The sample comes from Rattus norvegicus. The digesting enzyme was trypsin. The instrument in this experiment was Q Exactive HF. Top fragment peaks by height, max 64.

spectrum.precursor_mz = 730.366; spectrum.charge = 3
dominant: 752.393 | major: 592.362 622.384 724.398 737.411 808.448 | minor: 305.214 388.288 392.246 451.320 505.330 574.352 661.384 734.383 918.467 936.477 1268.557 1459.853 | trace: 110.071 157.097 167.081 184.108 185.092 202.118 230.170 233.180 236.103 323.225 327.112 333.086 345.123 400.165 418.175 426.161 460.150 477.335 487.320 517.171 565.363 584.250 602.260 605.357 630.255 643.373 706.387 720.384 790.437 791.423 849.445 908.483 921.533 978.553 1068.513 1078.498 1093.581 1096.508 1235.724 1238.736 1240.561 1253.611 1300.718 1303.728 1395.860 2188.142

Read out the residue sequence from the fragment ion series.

Precursor record: m/z 730.366 | charge 3+ | neutral mass 2188.076 Da.

y series, C-terminal residue first, counted from water plus a proton (19.018):
y1 451.320: +432.302 = K(+304.21)
y2 565.363: +114.043 = N
y3 622.384: +57.021 = G
y4 737.411: +115.027 = D
y5 808.448: +71.037 = A
y6 921.533: +113.085 = L/I
y7 978.553: +57.020 = G
y8 1093.581: +115.028 = possibly D
y9 1253.611: +160.030 = C(+57.02)
The whole peptide (MH+) lies 935.47 above the last y ion, matching a gap that this step does not resolve

b ions, from the N-terminus, starting at a proton (1.007):
b1 392.246: +391.239 = S with the terminal +304.21
b2 505.330: +113.084 = L/I
b3 592.362: +87.032 = S
b4 752.393: +160.031 = C(+57.02)
b5 849.445: +97.052 = P
b6 936.477: +87.032 = S
b7 1096.508: +160.031 = C(+57.02)
b9 1268.557: +172.049 = a gap consistent with D + G

Partial sequence: (tmtpro)-SLSC(cam)PSC(cam)[115.028 Da]GLADGNK(tmtpro). L = Leu or Ile.

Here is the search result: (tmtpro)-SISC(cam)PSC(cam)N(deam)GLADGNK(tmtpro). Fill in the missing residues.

115.028: N(deam), 115.027 by calculation
Peptide mass: 2188.075 Da (calculated).

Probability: 99%
Marked peaks: 157.097 internal PS-CO, 167.081 internal PS-H2O, 185.092 internal PS, 305.214 cleaved tag, 327.112 internal SC(cam)P-H2O, 333.086 internal C(cam)N(deam)G, 345.123 internal SC(cam)P, 392.246 b(1), 451.320 y(1), 460.150 internal PSC(cam)N(deam), 477.335 a(2), 487.320 b(2)-H2O, 505.330 b(2), 517.171 internal PSC(cam)N(deam)G, 565.363 y(2), 574.352 b(3)-H2O, 592.362 b(3), 605.357 y(3)-NH3, 622.384 y(3), 630.255 internal PSC(cam)N(deam)GL, 720.384 y(4)-NH3, 724.398 a(4), 734.383 b(4)-H2O, 737.411 y(4), 752.393 b(4), 790.437 y(5)-H2O, 791.423 y(5)-NH3, 808.448 y(5), 849.445 b(5), 908.483 a(6), 918.467 b(6)-H2O, 921.533 y(6), 936.477 b(6), 978.553 y(7), 1068.513 a(7), 1078.498 b(7)-H2O, 1093.581 y(8), 1096.508 b(7), 1240.561 a(9), 1253.611 y(9), 1268.557 b(9)